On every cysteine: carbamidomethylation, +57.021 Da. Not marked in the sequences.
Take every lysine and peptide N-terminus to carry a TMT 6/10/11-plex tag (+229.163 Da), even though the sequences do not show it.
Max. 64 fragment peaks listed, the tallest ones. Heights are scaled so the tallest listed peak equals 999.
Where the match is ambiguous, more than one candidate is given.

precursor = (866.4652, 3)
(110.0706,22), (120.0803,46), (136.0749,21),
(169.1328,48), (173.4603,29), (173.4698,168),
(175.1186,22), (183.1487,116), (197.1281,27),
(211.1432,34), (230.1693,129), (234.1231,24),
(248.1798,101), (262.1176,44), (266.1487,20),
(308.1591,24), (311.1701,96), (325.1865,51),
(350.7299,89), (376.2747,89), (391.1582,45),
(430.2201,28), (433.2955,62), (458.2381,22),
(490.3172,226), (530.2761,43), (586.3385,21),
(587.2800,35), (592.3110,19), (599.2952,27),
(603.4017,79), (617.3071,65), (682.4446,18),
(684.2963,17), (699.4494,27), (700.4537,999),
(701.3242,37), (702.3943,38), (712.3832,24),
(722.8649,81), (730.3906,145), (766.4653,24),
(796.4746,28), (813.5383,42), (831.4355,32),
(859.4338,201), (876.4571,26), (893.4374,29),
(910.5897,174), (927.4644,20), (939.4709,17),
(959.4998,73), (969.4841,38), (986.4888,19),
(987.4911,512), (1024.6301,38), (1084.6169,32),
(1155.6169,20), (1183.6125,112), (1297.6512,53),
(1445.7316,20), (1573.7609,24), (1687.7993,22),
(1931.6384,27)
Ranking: {"N[Deamidated]GQSIEQPVNFENPIPLGGK": "95%"}
Monoisotopic mass: 2596.3903 Da | Error: -6.3 ppm | Taxon: Chaetomium thermophilum
Explained peaks:
- y5, 700.4537
- b7, 987.4911
- y3, 490.3172
- b6, 859.4338
- y7, 910.5897
- b5, 730.3906
- tag ion, 230.1693
- int(PI-28), 183.1487
- b9, 1183.6125
- int(PVN), 311.1701
- y1, 376.2747
- y5^2, 350.7299
- y4, 603.4017
- a7, 959.4998
- b4, 617.3071
- y2, 433.2955
- b10, 1297.6512
- int(QPV), 325.1865
- int(PV-28), 169.1328
- Imm-F, 120.0803
- int(NFE), 391.1582
- int(NF), 262.1176
- b3, 530.2761
- y6, 813.5383
- y8, 1024.6301
- a5, 702.3943
- b7-18, 969.4841
- int(PVNFEN), 701.3242
- int(PVNFE), 587.2800
- int(PI), 211.1432
- a6, 831.4355
- int(PV), 197.1281
- b4-18, 599.2952
- int(NF-28), 234.1231
- b12, 1573.7609
- b5-18, 712.3832
- b13, 1687.7993
- int(PVNF), 458.2381
- a9, 1155.6169

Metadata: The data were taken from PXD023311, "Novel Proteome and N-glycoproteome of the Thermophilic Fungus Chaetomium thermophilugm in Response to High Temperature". The biological material was derived from Thermochaetoides thermophila. Recorded for this sample: strain: CGMCC 3.17990; material: mycelium; medium: CCM medium; time: 3 days growth; temperature: 30, 50 and 55 °C mixed in one TMT set; fraction: 17. Digestion was done with trypsin. Peptides were fragmented with HCD and the spectra were recorded on Q Exactive Plus.